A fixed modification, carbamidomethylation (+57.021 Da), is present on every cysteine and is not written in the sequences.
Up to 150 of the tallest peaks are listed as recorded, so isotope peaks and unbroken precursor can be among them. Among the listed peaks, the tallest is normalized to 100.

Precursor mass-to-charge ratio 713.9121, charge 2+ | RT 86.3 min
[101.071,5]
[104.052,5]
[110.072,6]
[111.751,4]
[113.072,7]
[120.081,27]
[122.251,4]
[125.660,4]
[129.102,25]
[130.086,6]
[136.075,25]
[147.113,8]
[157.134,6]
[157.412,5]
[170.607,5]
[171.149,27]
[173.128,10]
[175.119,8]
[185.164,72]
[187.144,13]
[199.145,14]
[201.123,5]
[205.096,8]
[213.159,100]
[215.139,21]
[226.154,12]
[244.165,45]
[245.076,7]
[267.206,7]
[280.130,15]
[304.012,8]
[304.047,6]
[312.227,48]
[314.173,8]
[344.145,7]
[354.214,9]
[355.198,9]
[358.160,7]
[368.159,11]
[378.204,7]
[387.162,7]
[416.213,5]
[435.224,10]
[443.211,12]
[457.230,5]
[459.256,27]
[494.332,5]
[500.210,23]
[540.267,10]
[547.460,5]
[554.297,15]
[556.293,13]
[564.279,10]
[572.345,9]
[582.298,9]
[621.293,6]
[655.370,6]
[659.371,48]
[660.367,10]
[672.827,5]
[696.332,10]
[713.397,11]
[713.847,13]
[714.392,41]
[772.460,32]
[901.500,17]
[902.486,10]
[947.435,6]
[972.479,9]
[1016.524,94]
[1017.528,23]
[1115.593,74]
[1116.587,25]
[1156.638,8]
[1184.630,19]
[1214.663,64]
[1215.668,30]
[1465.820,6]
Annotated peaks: Q immonium at 101.071; y1-H2O at 129.102; y1-NH3 at 130.086; y1 at 147.113; int(VV-CO) at 171.149; int(IS-CO) at 173.128; a2 at 185.164; int(VV) at 199.145; int(IS) at 201.123; b2 at 213.159; y2-H2O at 226.154; y2 at 244.165; int(DE) at 245.076; b3 at 312.227; int(VVD) at 314.173; int(VDE) at 344.145; y3-H2O at 354.214; y3-NH3 at 355.198; int(DEI) at 358.160; int(SISQ) at 416.213; int(VVDE) at 443.211; int(VDEI) at 457.230; y4 at 459.256; y5 at 572.345; b6 at 655.370; y6 at 659.371; y7 at 772.460; y8 at 901.500; y9 at 1016.524; y9 iso1 at 1017.528; y10 at 1115.593; y10 iso1 at 1116.587; y11 at 1214.663; y11 iso1 at 1215.668
Proposed peptide: LVVVDEISISQPK
Posterior probability: 99%
Modifications: none | Molecular formula: C64H111N15O21 | Theoretical neutral mass: 1425.8079 Da | Cleavages seen: 10 of 12 | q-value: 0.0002 | Protein: Large ribosomal subunit protein uL4 (rplD, A0A9E4T2C1) | Position in protein: 120-132 | Neutral mass: 1425.810 Da | Residues the ladder does not order: L1-V2, S10-Q11

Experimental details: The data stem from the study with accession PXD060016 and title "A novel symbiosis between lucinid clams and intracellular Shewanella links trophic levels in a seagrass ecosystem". The sample: organism: Loripes orbiculatus with symbionts (Candidatus Thiodiazotropha taylori, Shewanella sp.); material: gill tissue; setting: intertidal seagrass sediment. Proteins were subjected to digestion with trypsin. Note that the data were acquired on Q Exactive HF with HCD fragmentation.